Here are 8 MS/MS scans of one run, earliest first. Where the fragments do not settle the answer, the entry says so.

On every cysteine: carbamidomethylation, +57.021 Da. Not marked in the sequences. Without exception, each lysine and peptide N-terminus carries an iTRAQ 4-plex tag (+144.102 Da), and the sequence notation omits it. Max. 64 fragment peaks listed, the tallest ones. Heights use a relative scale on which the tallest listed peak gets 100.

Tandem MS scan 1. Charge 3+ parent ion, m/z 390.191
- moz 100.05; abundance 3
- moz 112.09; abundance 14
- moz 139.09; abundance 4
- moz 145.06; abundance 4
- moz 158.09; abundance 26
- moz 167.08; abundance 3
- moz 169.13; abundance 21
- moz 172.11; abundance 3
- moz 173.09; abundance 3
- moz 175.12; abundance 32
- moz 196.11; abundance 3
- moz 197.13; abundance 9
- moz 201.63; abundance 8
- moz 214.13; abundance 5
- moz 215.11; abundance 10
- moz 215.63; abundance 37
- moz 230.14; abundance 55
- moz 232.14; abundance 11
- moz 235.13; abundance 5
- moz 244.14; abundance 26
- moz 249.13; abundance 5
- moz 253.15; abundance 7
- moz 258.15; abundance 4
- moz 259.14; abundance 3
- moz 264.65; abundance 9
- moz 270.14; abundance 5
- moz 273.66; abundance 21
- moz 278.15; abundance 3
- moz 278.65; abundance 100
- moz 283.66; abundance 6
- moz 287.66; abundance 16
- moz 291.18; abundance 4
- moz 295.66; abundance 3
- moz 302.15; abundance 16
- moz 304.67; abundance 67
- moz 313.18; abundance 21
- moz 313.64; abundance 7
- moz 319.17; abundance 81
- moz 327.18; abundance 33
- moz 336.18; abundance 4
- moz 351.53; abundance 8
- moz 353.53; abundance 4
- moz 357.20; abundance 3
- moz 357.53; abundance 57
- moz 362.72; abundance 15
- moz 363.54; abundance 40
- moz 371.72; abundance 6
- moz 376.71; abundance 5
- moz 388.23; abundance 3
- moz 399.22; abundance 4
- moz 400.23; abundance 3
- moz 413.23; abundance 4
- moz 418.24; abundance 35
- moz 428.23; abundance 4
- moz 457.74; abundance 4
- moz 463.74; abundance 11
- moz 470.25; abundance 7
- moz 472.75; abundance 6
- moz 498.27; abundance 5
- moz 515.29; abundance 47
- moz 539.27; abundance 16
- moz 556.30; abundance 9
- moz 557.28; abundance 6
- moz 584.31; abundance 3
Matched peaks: 278.65 [b4-H3PO4++], 319.17 [y3], 357.53 [prec-H3PO4+++], 515.29 [y5], 215.63 [b2++], 418.24 [y4], 327.18 [b5-H3PO4++], 175.12 [y1], 244.14 [b3++], 158.09 [y1-NH3], 169.13 [internal PV-CO], 302.15 [y3-NH3], 112.09 [R-NH3 immonium], 232.14 [y2], 215.11 [y2-NH3], 197.13 [internal PV], 556.30 [b4-H3PO4], 470.25 [b3-NH3], 498.27 [y5-NH3], 376.71 [b6-H3PO4++], 399.22 [y8-H3PO4++], 145.06 [internal SG], 258.15 [y5++], 413.23 [b2-NH3], 584.31 [y6-H3PO4], 400.23 [y4-H2O]
Candidate peptides:
1. ERGS(ph)PVSGR | very high, 99%
PTMs: phosphorylation on S4 | Share of listed intensity explained: 60% | Source protein: Brefeldin A-inhibited guanine nucleotide-exchange protein 2 (Arfgef2, A2A5R2) | Species: Mus musculus | Residues whose order the peaks leave open: E1-R2

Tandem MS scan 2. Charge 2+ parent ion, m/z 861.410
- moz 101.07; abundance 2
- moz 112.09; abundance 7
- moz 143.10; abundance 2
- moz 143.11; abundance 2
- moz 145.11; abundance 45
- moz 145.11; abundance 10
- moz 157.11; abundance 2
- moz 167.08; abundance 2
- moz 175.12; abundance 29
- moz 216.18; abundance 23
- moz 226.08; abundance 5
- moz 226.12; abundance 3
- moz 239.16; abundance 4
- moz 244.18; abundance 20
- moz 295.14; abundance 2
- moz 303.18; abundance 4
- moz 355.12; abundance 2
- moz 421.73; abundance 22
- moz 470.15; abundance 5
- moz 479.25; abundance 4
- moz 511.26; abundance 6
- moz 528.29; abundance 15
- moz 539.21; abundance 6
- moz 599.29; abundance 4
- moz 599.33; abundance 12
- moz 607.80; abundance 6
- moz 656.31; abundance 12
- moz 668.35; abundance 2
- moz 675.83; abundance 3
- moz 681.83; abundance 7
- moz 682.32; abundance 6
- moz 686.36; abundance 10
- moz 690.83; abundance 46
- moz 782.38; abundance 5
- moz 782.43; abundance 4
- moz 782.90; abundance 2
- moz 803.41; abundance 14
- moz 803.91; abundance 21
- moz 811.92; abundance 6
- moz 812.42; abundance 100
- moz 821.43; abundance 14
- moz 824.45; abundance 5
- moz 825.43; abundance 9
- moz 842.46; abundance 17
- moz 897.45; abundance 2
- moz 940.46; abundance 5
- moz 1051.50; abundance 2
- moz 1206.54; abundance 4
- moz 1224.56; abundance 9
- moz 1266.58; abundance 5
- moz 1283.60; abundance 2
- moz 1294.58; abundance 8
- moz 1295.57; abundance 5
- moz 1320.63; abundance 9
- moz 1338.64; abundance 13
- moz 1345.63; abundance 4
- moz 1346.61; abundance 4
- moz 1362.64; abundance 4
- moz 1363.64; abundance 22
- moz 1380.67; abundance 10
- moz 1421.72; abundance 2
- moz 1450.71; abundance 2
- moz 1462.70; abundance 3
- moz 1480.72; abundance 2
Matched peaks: 812.42 [prec-H3PO4++], 690.83 [y12-H3PO4++], 145.11 [intact tag], 175.12 [y1], 216.18 [a1], 421.73 [y7++], 244.18 [b1], 842.46 [y7], 528.29 [y4], 599.33 [y5], 1380.67 [y12-H3PO4], 825.43 [y7-NH3], 112.09 [R-NH3 immonium], 607.80 [y10++], 511.26 [y4-NH3], 940.46 [y8-NH3], 824.45 [y7-H2O], 782.38 [b6-H3PO4], 479.25 [y8++], 303.18 [y2], 599.29 [y10-NH3++], 226.12 [internal PQ], 1283.60 [y11-H3PO4], 157.11 [y1-H2O], 101.07 [Q immonium]
Candidate peptides:
1. VPS(ph)QEDSRAPQQR | very high, 99%
PTMs: phosphorylation on S3 | Share of listed intensity explained: 62% | Source protein: Coiled-coil domain-containing protein 22 (Ccdc22, Q9JIG7) | Species: Mus musculus | Residues whose order the peaks leave open: P2-S3, Q4-E5, S7-R8, P10-Q11

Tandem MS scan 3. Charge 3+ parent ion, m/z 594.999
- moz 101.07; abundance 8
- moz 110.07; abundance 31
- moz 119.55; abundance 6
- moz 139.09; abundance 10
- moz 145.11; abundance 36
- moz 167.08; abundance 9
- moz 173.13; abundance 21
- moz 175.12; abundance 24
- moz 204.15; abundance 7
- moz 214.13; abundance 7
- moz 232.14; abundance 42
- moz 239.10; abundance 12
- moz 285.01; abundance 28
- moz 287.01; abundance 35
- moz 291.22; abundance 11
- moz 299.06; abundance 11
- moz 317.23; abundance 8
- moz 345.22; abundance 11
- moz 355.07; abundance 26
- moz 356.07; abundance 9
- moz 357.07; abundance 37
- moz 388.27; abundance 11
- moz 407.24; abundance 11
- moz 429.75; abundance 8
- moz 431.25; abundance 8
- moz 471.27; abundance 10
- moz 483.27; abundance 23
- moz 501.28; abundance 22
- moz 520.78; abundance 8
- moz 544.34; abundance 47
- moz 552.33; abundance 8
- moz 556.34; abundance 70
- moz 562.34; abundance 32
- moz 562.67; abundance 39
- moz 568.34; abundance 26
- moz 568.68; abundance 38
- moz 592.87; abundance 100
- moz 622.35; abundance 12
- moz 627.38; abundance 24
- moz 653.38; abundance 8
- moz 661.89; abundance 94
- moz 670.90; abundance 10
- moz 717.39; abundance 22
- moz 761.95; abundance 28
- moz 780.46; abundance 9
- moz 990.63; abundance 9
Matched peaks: 592.87 [y8++], 544.34 [y7++], 232.14 [b1], 562.67 [prec-H3PO4+++ isotope], 145.11 [intact tag], 562.34 [prec-H3PO4+++], 627.38 [y9-H3PO4++], 501.28 [b4-H3PO4], 291.22 [y1], 388.27 [y2], 345.22 [b2], 670.90 [y10-H3PO4++], 990.63 [y6], 317.23 [a2], 204.15 [a1]
Candidate peptides:
1. SLSS(ph)PPSSKRPK | very high, 98%
PTMs: phosphorylation on S4 | Share of listed intensity explained: 38% | Residues whose order the peaks leave open: S3-S4, S7-R10

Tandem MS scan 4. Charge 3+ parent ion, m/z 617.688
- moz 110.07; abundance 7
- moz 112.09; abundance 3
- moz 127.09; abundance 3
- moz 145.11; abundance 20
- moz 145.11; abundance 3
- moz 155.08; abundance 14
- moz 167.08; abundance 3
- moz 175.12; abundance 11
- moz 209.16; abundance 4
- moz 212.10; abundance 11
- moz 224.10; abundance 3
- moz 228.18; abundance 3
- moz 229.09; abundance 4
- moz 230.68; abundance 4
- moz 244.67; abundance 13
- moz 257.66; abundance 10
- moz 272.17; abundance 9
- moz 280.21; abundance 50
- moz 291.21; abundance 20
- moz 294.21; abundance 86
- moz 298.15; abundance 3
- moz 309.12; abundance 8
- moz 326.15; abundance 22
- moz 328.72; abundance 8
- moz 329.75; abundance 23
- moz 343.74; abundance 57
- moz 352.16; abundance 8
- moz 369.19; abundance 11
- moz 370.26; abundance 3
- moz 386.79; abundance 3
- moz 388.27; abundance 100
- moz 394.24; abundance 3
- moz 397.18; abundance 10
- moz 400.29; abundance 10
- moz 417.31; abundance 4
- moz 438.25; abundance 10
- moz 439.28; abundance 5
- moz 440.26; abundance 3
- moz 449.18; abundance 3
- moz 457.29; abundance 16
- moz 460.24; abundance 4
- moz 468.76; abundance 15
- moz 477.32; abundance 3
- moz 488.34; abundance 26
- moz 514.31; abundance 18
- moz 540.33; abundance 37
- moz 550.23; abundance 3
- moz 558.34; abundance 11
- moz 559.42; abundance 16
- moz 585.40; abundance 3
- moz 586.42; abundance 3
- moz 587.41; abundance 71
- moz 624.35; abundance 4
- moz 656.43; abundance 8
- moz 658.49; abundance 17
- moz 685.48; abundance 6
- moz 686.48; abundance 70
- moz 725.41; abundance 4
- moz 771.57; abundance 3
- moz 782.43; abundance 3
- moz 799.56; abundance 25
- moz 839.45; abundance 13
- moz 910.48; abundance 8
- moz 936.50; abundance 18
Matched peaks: 388.27 [y2], 294.21 [b3++], 587.41 [b3], 686.48 [b4], 343.74 [b4++], 488.34 [b2], 799.56 [b5], 326.15 [internal PGGN], 291.21 [y1], 145.11 [intact tag], 658.49 [a4], 559.42 [a3], 457.29 [y3-H3PO4], 155.08 [internal PG], 244.67 [b2++], 212.10 [internal PGG], 558.34 [y4-H3PO4], 400.29 [b5++], 397.18 [internal PGGNA], 417.31 [b1], 229.09 [internal GGN], 209.16 [b1++], 127.09 [internal PG-CO], 477.32 [b7++], 370.26 [y2-H2O], 771.57 [a5]
Candidate peptides:
1. KAVVLPGGNATS(ph)PK | very high, 98%
PTMs: phosphorylation on S12 | Share of listed intensity explained: 65% | Source protein: Zinc finger protein 687 (Znf687, Q9D2D7) | Species: Mus musculus | Residues whose order the peaks leave open: P6-G7, G8-S12

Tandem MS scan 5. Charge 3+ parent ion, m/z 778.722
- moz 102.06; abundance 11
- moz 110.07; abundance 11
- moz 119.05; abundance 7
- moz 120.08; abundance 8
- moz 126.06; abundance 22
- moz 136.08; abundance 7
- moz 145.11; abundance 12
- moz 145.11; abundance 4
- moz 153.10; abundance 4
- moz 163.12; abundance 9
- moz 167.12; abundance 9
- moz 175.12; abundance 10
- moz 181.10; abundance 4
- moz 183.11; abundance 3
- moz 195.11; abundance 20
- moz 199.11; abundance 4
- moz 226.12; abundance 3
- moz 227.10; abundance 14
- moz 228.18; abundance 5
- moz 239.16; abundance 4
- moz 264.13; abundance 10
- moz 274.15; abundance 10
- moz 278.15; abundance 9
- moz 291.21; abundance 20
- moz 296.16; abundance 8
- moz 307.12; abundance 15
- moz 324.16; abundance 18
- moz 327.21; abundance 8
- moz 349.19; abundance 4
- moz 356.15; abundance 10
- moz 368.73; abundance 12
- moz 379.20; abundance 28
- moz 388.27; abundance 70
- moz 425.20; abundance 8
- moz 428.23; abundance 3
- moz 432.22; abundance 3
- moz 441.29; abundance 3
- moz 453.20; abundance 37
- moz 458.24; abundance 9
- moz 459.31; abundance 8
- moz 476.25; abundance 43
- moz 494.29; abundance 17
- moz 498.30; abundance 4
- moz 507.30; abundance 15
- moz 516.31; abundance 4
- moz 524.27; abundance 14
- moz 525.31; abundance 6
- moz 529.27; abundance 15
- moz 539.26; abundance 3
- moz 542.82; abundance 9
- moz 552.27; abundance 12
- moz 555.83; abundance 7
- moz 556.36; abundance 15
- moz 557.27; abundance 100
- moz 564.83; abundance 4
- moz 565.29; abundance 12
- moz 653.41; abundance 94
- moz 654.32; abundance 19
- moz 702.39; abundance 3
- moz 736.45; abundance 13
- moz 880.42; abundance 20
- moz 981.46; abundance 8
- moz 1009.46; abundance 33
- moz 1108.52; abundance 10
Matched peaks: 557.27 [b4], 653.41 [y5], 388.27 [y2], 453.20 [internal EPPE], 1009.46 [b8], 195.11 [internal PP], 291.21 [y1], 880.42 [b7], 654.32 [b5], 324.16 [internal PEP], 556.36 [y4], 529.27 [a4], 227.10 [internal PE], 736.45 [y6-H3PO4], 145.11 [intact tag], 552.27 [internal PPEEV], 368.73 [y6-H3PO4++], 565.29 [y9++], 102.06 [E immonium], 356.15 [internal PEE], 1108.52 [b9], 274.15 [b1], 278.15 [internal PPT-H2O], 167.12 [internal PP-CO], 459.31 [y3], 327.21 [y5++], 296.16 [internal PPT], 981.46 [a8], 181.10 [internal PT-H2O], 564.83 [y10-H3PO4++], 199.11 [internal PT], 516.31 [y9-H3PO4++], 539.26 [b4-H2O], 441.29 [y3-H2O], 428.23 [b3]
Candidate peptides:
1. EGPEPPEEVPPPTT(ph)PPAPK | very high, 98%
PTMs: phosphorylation on T14 | Share of listed intensity explained: 69% | Source protein: Protein PRRC2A (Prrc2a, Q7TSC1) | Species: Mus musculus | Residues whose order the peaks leave open: G2-P3, P6-E7, P11-T14

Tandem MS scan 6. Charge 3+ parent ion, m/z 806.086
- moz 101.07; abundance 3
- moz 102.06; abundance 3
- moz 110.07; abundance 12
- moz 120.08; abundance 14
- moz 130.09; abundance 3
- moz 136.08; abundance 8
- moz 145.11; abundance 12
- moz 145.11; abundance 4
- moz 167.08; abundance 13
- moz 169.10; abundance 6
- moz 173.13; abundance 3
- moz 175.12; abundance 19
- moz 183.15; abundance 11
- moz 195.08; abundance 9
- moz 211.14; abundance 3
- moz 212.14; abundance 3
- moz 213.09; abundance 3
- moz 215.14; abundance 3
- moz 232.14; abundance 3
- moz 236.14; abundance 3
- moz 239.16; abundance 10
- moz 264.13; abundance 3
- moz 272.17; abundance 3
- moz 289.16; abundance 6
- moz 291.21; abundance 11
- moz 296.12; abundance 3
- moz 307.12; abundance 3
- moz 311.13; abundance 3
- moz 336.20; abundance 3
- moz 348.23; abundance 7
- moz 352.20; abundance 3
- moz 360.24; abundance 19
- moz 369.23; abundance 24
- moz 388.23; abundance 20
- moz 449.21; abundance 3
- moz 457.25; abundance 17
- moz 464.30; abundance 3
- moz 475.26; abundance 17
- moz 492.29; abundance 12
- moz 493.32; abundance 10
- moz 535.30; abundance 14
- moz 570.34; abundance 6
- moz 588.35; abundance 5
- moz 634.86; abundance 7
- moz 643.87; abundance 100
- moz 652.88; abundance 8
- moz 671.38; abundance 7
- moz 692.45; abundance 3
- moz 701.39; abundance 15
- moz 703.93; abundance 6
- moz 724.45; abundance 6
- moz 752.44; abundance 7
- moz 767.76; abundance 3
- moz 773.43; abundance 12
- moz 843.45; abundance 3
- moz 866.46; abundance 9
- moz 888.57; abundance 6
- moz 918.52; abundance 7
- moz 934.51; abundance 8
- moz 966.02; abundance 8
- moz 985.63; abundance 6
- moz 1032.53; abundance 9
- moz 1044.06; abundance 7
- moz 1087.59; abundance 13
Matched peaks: 643.87 [y12-H3PO4++], 369.23 [y3], 388.23 [b3], 175.12 [y1], 360.24 [a3], 457.25 [b4-H2O], 475.26 [b4], 701.39 [y13-H3PO4++], 535.30 [y5-H3PO4], 773.43 [prec-H3PO4+++], 1032.53 [b9], 966.02 [y18-H3PO4++], 934.51 [y9-H3PO4], 671.38 [b6-H2O], 1044.06 [y20-H3PO4++], 289.16 [b2], 570.34 [b5-H2O], 588.35 [b5], 232.14 [b1], 352.20 [y3-NH3], 101.07 [Q immonium], 272.17 [y2], 213.09 [internal DP], 215.14 [internal IT]
Candidate peptides:
1. SGVSITIDDPVRTAQVPS(ph)PPR | very high, 99%
PTMs: phosphorylation on S18 | Share of listed intensity explained: 56% | Source protein: Apoptotic chromatin condensation inducer in the nucleus (Acin1, Q9JIX8) | Species: Mus musculus | Residues whose order the peaks leave open: T6-D9, P10-S18

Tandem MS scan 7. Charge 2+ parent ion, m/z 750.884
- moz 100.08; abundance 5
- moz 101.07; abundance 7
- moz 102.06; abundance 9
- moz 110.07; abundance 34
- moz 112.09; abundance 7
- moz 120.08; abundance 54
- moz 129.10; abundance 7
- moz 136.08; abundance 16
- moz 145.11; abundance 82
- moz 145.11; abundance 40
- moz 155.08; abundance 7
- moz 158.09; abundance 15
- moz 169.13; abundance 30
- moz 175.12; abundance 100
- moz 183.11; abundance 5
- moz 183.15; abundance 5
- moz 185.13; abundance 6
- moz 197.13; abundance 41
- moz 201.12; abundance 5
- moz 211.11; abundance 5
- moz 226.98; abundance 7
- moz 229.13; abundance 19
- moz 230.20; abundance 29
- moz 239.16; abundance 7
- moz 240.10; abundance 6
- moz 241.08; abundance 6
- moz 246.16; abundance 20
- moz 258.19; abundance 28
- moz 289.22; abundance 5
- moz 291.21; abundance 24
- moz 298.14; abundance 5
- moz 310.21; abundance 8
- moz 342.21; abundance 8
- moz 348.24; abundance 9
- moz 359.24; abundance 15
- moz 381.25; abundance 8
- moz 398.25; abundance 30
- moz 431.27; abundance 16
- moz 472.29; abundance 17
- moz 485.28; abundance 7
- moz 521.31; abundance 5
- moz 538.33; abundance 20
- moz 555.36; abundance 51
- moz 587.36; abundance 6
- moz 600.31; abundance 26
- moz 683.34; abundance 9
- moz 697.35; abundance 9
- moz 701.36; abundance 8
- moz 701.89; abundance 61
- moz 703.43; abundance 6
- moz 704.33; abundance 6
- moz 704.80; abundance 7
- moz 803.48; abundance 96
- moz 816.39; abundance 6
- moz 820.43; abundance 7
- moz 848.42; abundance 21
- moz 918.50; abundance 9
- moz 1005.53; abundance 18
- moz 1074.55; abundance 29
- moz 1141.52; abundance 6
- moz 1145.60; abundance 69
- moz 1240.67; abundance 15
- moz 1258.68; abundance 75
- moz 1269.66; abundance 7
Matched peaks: 175.12 [y1], 803.48 [y7], 145.11 [intact tag], 1145.60 [y11-H3PO4], 701.89 [prec-H3PO4++], 120.08 [F immonium], 555.36 [y5], 197.13 [internal PV], 398.25 [b3-H3PO4], 169.13 [internal PV-CO], 1074.55 [y10-H3PO4], 230.20 [a1], 258.19 [b1], 600.31 [b5-H3PO4], 848.42 [b7-H3PO4], 246.16 [y2], 538.33 [y5-NH3], 229.13 [y2-NH3], 1005.53 [y9], 158.09 [y1-NH3], 359.24 [y3], 918.50 [y8], 310.21 [internal PVI], 342.21 [y3-NH3], 381.25 [internal PVIA], 701.36 [b6-H3PO4], 112.09 [R-NH3 immonium], 485.28 [b4-H3PO4], 185.13 [internal IA]
Candidate peptides:
1. LAS(ph)SDTFPVIAR | very high, 98%
PTMs: phosphorylation on S3 | Share of listed intensity explained: 69% | Source protein: Cyclin-dependent kinase inhibitor 1C (Cdkn1c, P49919) | Species: Mus musculus | Residues whose order the peaks leave open: A2-S3, T6-F7, P8-V9

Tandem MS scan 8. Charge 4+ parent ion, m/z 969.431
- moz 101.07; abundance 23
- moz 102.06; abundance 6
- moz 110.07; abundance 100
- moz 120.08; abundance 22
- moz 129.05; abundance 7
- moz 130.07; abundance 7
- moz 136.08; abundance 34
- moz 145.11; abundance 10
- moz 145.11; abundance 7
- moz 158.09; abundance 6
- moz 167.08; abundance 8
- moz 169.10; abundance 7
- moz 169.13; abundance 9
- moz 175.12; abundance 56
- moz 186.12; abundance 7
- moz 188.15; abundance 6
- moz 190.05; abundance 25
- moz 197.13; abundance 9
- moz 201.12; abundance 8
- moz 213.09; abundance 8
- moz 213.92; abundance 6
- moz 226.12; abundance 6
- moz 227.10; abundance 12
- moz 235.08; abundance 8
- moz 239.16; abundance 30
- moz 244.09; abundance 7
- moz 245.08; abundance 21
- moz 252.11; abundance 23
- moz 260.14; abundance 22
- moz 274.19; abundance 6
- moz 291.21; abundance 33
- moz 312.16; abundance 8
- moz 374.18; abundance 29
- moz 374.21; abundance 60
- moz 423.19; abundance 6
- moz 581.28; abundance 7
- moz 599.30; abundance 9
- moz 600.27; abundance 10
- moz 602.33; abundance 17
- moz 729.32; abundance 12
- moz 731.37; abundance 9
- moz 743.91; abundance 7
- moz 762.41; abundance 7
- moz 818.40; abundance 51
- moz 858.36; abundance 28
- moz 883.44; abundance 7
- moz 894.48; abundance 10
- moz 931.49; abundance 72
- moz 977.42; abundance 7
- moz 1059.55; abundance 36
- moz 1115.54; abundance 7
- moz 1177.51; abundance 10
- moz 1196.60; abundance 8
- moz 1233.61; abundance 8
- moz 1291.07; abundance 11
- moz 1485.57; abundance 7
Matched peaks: 110.07 [H immonium], 931.49 [y8], 374.21 [y3], 175.12 [y1], 818.40 [y7], 1059.55 [y9], 136.08 [Y immonium], 374.18 [b2], 858.36 [b6], 252.11 [internal NH], 101.07 [Q immonium], 260.14 [b1], 245.08 [internal ED], 602.33 [y5], 729.32 [b5], 227.10 [internal PE], 1291.07 [b21-H3PO4++], 1177.51 [b19-H3PO4++], 600.27 [b4], 145.11 [intact tag], 731.37 [y6], 1196.60 [y10], 201.12 [internal SL], 1485.57 [b11], 244.09 [internal DQ], 158.09 [y1-NH3], 102.06 [E immonium]
Candidate peptides:
1. DNPEEEYGYEDLRESS(ph)NSLLNHQLSEIDQAR | very low, 30%
2. DNPEEEYGYEDLRES(ph)SNSLLNHQLSEIDQAR | very low, 30%
3. DNPEEEYGYEDLRESSNS(ph)LLNHQLSEIDQAR | very low, 30%
Same sequence; the site is what is uncertain.
Source protein: HBS1-like protein (Hbs1l, Q69ZS7) | Species: Mus musculus

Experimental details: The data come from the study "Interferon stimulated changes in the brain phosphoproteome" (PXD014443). Source organism: Mus musculus. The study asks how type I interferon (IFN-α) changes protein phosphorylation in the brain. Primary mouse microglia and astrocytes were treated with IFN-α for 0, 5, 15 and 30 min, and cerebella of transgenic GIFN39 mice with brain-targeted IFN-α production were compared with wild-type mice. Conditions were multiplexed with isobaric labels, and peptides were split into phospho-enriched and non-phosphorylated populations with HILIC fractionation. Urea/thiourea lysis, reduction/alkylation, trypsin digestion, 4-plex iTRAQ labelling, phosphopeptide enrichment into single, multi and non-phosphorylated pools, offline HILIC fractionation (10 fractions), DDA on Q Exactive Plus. Sample details: material: primary astrocytes; extract: singly phosphorylated peptides; fraction: 2. Digestion of the proteins employed trypsin.